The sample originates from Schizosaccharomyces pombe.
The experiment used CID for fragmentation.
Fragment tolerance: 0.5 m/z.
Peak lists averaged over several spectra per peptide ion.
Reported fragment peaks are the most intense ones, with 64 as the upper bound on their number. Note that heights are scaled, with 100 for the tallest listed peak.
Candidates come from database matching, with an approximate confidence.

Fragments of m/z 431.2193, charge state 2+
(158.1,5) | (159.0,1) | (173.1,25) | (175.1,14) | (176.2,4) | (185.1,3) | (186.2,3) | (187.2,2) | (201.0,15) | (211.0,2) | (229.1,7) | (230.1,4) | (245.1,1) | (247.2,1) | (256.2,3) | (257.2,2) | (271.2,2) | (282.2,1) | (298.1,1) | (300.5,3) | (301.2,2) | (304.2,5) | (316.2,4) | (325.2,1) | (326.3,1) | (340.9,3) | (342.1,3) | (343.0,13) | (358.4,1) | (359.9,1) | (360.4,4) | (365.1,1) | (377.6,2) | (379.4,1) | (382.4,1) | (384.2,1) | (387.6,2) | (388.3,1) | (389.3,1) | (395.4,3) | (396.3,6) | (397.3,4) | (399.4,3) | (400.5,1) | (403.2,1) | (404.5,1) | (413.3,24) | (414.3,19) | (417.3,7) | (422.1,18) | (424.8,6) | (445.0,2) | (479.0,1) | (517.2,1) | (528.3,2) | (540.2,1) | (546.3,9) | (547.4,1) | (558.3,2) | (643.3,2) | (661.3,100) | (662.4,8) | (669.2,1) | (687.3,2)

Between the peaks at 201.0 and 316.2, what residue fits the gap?
The peaks are 115.2 apart, matching aspartate (D) with residue mass 115.0.

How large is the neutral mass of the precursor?
860.424 Da, which is the difference m/z − 1.00728 multiplied by 2.

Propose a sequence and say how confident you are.
SLDELER 85%; alternatively SIDELER 10%

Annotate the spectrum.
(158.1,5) y1-NH3 | (159.0,1) ? | (173.1,25) a2 | (175.1,14) y1 | (176.2,4) ? | (185.1,3) ? | (186.2,3) ? | (187.2,2) ? | (201.0,15) b2 | (211.0,2) ? | (229.1,7) ? | (230.1,4) ? | (245.1,1) ? | (247.2,1) ? | (256.2,3) ? | (257.2,2) ? | (271.2,2) ? | (282.2,1) ? | (298.1,1) ? | (300.5,3) ? | (301.2,2) ? | (304.2,5) y2 | (316.2,4) b3 | (325.2,1) ? | (326.3,1) ? | (340.9,3) ? | (342.1,3) ? | (343.0,13) ? | (358.4,1) ? | (359.9,1) ? | (360.4,4) ? | (365.1,1) ? | (377.6,2) ? | (379.4,1) ? | (382.4,1) ? | (384.2,1) ? | (387.6,2) ? | (388.3,1) ? | (389.3,1) ? | (395.4,3) ? | (396.3,6) ? | (397.3,4) ? | (399.4,3) ? | (400.5,1) ? | (403.2,1) ? | (404.5,1) ? | (413.3,24) ? | (414.3,19) ? | (417.3,7) y3 | (422.1,18) precursor-H2O++ | (424.8,6) ? | (445.0,2) ? | (479.0,1) ? | (517.2,1) ? | (528.3,2) ? | (540.2,1) ? | (546.3,9) y4 | (547.4,1) y4 isotope | (558.3,2) ? | (643.3,2) ? | (661.3,100) y5 | (662.4,8) y5 isotope | (669.2,1) ? | (687.3,2) ?

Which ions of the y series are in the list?
y1, y2, y3, y4 and y5.

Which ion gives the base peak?
m/z 661.3: y5, the last 5 residues (DELER), charge 1+.

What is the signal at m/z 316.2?
What appears at m/z 316.2 is b3, namely the first 3 residues (SLD), charge 1+.